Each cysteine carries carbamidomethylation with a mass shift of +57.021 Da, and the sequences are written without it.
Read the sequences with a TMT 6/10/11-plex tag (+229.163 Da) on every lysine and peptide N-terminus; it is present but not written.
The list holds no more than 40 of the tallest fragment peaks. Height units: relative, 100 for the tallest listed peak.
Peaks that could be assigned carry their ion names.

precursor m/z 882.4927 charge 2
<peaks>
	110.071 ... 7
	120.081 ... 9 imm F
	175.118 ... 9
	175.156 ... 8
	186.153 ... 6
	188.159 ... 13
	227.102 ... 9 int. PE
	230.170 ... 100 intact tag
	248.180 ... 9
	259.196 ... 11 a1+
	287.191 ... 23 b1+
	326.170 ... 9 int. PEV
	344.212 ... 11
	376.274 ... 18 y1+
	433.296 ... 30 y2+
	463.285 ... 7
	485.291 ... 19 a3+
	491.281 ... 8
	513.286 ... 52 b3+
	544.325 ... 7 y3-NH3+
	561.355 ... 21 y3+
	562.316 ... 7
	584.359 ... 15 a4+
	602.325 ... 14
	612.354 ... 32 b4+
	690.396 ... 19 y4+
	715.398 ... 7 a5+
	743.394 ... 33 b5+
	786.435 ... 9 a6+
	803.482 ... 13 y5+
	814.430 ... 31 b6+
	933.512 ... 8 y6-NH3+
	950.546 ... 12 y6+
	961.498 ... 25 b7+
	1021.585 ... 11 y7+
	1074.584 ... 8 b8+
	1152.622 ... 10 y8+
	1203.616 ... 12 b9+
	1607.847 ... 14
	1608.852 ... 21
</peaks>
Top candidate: GPEVMAFIEQGK
Probability: 0.99
Modified residues: only the fixed ones | Formula: C74[13C]8H132N16[15N]2O22S | Mass error: +0.9 ppm | Explained intensity: 80% | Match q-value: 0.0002 | Neutral mass: 1762.971 Da | Residues the ladder does not order: P2-E3

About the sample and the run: Digest: trypsin.